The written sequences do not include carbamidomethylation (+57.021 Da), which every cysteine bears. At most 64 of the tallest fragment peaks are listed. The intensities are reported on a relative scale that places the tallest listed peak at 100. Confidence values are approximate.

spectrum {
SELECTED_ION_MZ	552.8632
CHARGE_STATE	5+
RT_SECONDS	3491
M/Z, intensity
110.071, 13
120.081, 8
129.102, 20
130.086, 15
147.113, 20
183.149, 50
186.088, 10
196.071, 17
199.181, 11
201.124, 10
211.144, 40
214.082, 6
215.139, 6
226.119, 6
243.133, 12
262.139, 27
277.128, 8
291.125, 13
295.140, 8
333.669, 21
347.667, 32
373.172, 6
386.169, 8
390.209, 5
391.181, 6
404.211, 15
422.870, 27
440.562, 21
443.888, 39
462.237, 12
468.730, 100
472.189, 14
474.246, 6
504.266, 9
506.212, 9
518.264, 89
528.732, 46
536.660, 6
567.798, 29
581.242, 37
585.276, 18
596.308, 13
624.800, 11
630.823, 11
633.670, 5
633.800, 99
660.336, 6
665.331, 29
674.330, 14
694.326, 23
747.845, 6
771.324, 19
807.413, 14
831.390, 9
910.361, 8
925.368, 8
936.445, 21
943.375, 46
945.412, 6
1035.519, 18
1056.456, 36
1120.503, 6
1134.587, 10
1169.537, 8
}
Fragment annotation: y1+ 147.11 | y2+ 262.14 | y3+ 391.18 | y4+ 506.21 | y6+ 771.32 | y6++ 386.17 | y8+ 943.38 | y8++ 472.19 | y9+ 1056.46 | y9++ 528.73 | y10+ 1169.54 | y10++ 585.28 | y11++ 633.80 | y11+++ 422.87 | b5+ 581.24 | b5++ 291.13 | b6+ 694.33 | b6++ 347.67 | b7+ 807.41 | b7++ 404.21 | b8+ 936.45 | b8++ 468.73 | b9+ 1035.52 | b9++ 518.26 | b10+ 1134.59 | b10++ 567.80 | b11++ 596.31 | b12++ 630.82 | b13++ 674.33 | b14++ 747.85 | y1-H2O+ 129.10 | y1-NH3+ 130.09 | y3-H2O+ 373.17 | y8-H2O+ 925.37 | y11-H2O++ 624.80 | b4-NH3++ 214.08 | b13-H2O++ 665.33 | PL-CO internal 183.15 | PL internal 211.14 | IE-CO internal 215.14 | VGS(-18.01) internal 226.12 | IE internal 243.13 | Imm-H 110.07
Candidate: DGRDHIIEVVGS(-18.01)SM(+15.99)PLIGDHQDEDK, probability 70%; or DGRDHIIEVVGSS(-18.01)M(+15.99)PLIGDHQDEDK, probability 20%
Too few site-determining ions to place the modification firmly.
Precursor neutral mass: 2759.280 Da

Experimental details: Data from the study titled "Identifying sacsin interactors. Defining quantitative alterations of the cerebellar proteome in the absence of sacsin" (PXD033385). The study covers Homo sapiens and Mus musculus. The sample: strain: C57BL/6; material: cerebellum; genotype: wild type; extract: whole tissue lysate (8 M urea); method: Orbitrap Exploris 480. Protein cleavage by trypsin. Tandem mass spectra were obtained by HCD.